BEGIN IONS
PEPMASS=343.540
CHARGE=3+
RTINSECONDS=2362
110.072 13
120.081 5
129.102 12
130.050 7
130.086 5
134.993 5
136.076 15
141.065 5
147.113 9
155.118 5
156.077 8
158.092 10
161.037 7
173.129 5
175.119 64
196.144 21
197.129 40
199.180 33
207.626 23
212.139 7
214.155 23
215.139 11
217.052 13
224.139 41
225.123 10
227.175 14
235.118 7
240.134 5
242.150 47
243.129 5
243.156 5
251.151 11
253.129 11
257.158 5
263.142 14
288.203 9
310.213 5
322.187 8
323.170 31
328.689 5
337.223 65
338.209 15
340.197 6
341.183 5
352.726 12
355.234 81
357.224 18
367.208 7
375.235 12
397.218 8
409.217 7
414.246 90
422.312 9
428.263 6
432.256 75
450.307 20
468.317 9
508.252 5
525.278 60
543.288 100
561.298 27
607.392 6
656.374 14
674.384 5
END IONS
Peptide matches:
  QLLLEGSLR | 0.99
Mods: none
Share of listed intensity explained: 65%
Species: Homo sapiens
Precursor neutral mass: 1027.598 Da
Peak labels:
| m/z | ion |
|---|---|
| 175.12 | y1 |
| 288.20 | y2 |
| 375.24 | y3 |
| 432.26 | y4 |
| 561.30 | y5 |
| 674.38 | y6 |
| 242.15 | b2 |
| 355.23 | b3 |
| 468.32 | b4 |
| 158.09 | y1-NH3 |
| 357.22 | y3-H2O |
| 414.25 | y4-H2O |
| 207.63 | y4-H2O++ |
| 543.29 | y5-H2O |
| 656.37 | y6-H2O |
| 328.69 | y6-H2O++ |
| 224.14 | b2-H2O |
| 225.12 | b2-NH3 |
| 337.22 | b3-H2O |
| 338.21 | b3-NH3 |
| 450.31 | b4-H2O |
| 214.16 | a2 |
| 199.18 | int. LL-CO |
| 227.18 | int. LL |

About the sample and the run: The sample comes from Homo sapiens. The protein sample was treated with trypsin for digestion. Peptides were fragmented with HCD.